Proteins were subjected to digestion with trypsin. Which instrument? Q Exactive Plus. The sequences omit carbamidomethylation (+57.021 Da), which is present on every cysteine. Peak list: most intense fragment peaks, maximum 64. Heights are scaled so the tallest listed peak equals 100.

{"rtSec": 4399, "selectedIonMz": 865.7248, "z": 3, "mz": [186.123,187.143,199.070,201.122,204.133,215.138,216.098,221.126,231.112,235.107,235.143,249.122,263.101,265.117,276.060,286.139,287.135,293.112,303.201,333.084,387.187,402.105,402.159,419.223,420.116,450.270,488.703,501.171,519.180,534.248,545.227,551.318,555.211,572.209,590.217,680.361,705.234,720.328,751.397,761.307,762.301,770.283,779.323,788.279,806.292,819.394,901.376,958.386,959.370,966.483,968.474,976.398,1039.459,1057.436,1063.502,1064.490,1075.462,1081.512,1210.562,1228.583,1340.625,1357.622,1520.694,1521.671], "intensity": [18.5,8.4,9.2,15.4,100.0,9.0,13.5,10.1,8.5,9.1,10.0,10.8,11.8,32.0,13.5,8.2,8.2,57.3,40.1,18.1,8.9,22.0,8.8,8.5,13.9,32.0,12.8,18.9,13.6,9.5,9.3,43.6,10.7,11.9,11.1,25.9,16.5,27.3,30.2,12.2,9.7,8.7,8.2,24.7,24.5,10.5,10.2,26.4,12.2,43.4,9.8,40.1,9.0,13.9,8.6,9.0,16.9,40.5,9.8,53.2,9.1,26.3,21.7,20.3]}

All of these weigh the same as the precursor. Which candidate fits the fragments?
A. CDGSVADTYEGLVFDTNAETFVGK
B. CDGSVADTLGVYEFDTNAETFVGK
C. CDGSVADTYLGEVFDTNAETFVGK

Result: B, CDGSVADTLGVYEFDTNAETFVGK. Counting the matched b and y ions gives 15 for A, 19 for B and 15 for C.

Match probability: 99%
Peak assignments: 186.12 (y2-H2O), 187.14 (int. TL-CO), 204.13 (y2), 215.14 (int. TL), 216.10 (int. TN), 221.13 (int. TF-CO), 231.11 (int. TF-H2O), 235.11 (int. FD-CO), 249.12 (int. TF), 263.10 (int. FD), 265.12 (int. YE-CO), 276.06 (b2), 286.14 (int. VAD), 287.14 (int. TNA), 293.11 (int. YE), 303.20 (y3), 333.08 (b3), 387.19 (int. VADT), 402.11 (b4-H2O), 402.16 (int. DTNA), 420.12 (b4), 450.27 (y4), 501.17 (b5-H2O), 519.18 (b5), 551.32 (y5), 572.21 (b6-H2O), 590.22 (b6), 680.36 (y6), 751.40 (y7), 788.28 (b8-H2O), 806.29 (b8), 901.38 (b9-H2O), 958.39 (b10-H2O), 966.48 (y9), 976.40 (b10), 1063.50 (y10-H2O), 1064.49 (y10-NH3), 1075.46 (b11), 1081.51 (y10), 1210.56 (y11-H2O), 1228.58 (y11), 1357.62 (y12), 1520.69 (y13)